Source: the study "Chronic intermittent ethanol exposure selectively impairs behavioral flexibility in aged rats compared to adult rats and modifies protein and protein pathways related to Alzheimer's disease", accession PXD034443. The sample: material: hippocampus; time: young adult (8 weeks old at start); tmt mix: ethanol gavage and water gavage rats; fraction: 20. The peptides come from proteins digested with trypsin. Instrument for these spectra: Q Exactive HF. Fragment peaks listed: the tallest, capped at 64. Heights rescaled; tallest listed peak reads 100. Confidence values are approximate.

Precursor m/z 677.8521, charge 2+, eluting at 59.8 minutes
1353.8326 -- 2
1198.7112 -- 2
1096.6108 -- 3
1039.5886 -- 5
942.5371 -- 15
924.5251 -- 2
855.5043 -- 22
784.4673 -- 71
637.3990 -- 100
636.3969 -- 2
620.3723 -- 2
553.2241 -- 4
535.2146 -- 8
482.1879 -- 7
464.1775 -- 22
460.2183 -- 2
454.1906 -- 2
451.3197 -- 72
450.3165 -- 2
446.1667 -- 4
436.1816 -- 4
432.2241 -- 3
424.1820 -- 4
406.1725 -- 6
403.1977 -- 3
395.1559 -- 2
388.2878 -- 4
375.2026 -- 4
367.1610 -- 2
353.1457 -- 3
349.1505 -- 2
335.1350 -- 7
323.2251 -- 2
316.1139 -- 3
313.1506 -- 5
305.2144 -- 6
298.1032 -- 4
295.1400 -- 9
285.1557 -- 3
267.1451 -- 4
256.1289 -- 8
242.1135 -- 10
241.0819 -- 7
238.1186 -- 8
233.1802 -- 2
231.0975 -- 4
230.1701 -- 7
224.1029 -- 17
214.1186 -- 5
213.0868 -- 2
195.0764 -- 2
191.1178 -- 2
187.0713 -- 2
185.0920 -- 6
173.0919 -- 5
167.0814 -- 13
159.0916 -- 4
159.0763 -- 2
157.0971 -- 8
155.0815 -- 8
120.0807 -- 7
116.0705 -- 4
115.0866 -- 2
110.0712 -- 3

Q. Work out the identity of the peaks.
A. y2 = 637.40, y1 = 451.32, y3 = 784.47, y4 = 855.50, internal GPS-H2O = 224.10, y5 = 942.54, internal PS-H2O = 167.08, internal GPS = 242.11, internal PSA-H2O = 238.12, internal PS-CO = 157.10, internal GP = 155.08, internal PSA = 256.13, imm(F) = 120.08, b2-H2O = 241.08, b5-H2O = 482.19, whole tag = 305.21, internal PS = 185.09, y6 = 1039.59, internal GPSA = 313.15, a2 = 231.10, imm(W) = 159.09, b6-H2O = 553.22, b3-H2O = 298.10, internal PSAF = 403.20, y7 = 1096.61, b3 = 316.11, b4-H2O = 395.16, y2-NH3 = 620.37, internal SA = 159.08, y5-H2O = 924.53, internal EG = 187.07

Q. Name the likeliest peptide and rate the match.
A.
1. EEGPSAFWK[TMTpro], probability 0.99

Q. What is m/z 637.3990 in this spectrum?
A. The ion at m/z 637.3990 is y2, corresponding to the last 2 residues (WK), charge 1+.

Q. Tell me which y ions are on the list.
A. y1, y2, y3, y4, y5, y6 and y7.

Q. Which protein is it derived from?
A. Electrogenic aspartate/glutamate antiporter SLC25A12, mitochondrial (Slc25a12, F1LX07), residues 569 to 577.